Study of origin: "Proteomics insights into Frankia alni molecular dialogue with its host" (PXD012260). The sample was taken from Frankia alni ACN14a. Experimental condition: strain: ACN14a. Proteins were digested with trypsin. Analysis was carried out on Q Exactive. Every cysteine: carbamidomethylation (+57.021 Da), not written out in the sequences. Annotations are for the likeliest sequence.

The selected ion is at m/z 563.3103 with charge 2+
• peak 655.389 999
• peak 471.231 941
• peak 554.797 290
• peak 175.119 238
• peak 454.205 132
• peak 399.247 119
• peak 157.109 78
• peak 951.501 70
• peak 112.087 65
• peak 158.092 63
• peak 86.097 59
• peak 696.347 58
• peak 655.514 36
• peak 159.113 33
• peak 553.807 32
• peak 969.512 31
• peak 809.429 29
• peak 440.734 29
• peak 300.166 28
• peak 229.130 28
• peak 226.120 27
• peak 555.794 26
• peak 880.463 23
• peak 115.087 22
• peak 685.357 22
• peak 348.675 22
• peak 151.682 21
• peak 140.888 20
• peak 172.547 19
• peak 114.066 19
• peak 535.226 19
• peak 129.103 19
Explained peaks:
175.119,y1 +R
655.389,y6
969.512,y9 +AQD
471.231,b4
696.347,b6 +PQ
348.675,b6(2+)
809.429,b7 +L
880.463,b8 +A
440.734,b8(2+)
951.501,b9 +A
157.109,y1-H2O
158.092,y1-NH3
229.130,y2-NH3
300.166,y3-NH3
454.205,b4-NH3
554.797,precursor-NH3(2+)
226.120,PQ internal
86.097,immonium L/I
112.087,immonium R-NH3
Match: RAQDPQLAAR
Match probability: 0.99
Molecular formula: C46H80N18O15
Theoretical neutral mass: 1124.6051 Da
Error: +0.9 ppm
Matched intensity: 89%
Observed mass: 1124.606 Da
Order not fixed by the main ion series: A2-D4, P5-Q6